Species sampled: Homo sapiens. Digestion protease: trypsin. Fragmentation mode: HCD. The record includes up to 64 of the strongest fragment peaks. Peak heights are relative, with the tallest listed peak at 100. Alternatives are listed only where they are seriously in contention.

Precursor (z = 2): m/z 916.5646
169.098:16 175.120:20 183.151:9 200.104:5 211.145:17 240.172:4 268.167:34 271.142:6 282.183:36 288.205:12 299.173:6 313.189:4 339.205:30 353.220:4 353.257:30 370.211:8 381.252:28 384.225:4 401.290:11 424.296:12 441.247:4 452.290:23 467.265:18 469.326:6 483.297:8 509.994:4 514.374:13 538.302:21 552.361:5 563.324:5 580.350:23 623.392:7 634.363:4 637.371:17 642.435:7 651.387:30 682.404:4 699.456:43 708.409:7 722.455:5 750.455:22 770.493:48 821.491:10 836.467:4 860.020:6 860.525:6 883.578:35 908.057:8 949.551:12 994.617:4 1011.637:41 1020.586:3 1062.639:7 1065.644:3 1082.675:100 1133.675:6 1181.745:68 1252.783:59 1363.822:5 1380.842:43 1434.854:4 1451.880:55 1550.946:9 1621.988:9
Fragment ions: 169.098 is internal PA, 175.120 is y_1, 183.151 is a_2, 200.104 is internal AQ, 211.145 is b_2, 268.167 is internal PAV, 271.142 is internal AQA, 282.183 is b_3, 288.205 is y_2, 299.173 is internal VAQ, 313.189 is internal AQL, 339.205 is internal PAVA, 353.257 is a_4, 370.211 is internal AVAQ, 381.252 is b_4, 384.225 is internal AQLA, 401.290 is y_3, 424.296 is a_5, 452.290 is b_5, 467.265 is internal PAVAQ, 514.374 is y_4, 538.302 is internal PAVAQA, 563.324 is b_6-17, 580.350 is b_6, 623.392 is a_7, 634.363 is b_7-17, 642.435 is y_5, 651.387 is b_7, 699.456 is y_6, 750.455 is b_8, 770.493 is y_7, 821.491 is b_9, 860.020 is y_17(2+), 860.525 is y_17(2+) 13C, 883.578 is y_8, 908.057 is prec-17(2+), 949.551 is b_10, 994.617 is y_9-17, 1011.637 is y_9, 1062.639 is b_11, 1065.644 is y_10-17, 1082.675 is y_10, 1133.675 is b_12, 1181.745 is y_11, 1252.783 is y_12, 1363.822 is y_13-17, 1380.842 is y_13, 1434.854 is y_14-17, 1451.880 is y_14, 1550.946 is y_15, 1621.988 is y_16
Potential peptides:
* LPAVAQAVAQLAGQLLIR, probability 99%
Modifications: none | Chemical formula: C83H146N24O22 | Calculated mass: 1831.1044 Da | Error: +5.6 ppm | Bond coverage: 17 of 17 | Protein match: Transferrin receptor protein 2 (TFR2, Q9UP52) | Location: 615-632 | Taxon: Homo sapiens